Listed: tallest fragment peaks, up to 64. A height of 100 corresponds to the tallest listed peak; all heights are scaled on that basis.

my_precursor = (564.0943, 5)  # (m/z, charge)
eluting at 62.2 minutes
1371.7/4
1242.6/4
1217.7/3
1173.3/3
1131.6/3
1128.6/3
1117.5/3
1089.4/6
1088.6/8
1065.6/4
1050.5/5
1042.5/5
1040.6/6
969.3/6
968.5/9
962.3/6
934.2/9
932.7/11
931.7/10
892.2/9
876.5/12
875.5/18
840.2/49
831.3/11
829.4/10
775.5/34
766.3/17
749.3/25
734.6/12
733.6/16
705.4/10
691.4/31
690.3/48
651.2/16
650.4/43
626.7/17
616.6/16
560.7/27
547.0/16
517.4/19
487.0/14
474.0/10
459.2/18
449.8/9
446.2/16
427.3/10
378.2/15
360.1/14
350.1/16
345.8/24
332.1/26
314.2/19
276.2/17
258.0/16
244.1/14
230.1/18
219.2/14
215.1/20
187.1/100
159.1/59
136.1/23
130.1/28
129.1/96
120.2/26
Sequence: TLVKEYFAWEGEFKNVGKPFNQGK - confident
Modified residues: none | Matched intensity: 54% | Bond coverage: 12 of 23 | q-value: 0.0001 | Neutral mass: 2815.435 Da
Identified fragments: 120.2: Imm-F; 129.1: y1-18; 136.1: Imm-Y; 159.1: Imm-W; 187.1: a2; 215.1: b2; 314.2: b3; 332.1: y3; 345.8: y6(2+); 446.2: y4; 517.4: y14(3+); 690.3: y6; 749.3: y19(3+); 775.5: y14(2+); 840.2: y15(2+); 875.5: y8; 876.5: y8 iso1; 968.5: y17(2+); 1042.5: y18(2+); 1088.6: y10; 1089.4: y10 iso1

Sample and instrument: Organism: Xenopus laevis. Conditions of this sample: material: egg extract; extract: biotinylated H3.3 N-terminal tail peptide pull-down, streptavidin beads. Protein digestion was performed with trypsin. Setup: Orbitrap Fusion, HCD. Expect fragment mass errors of up to 0.5 m/z.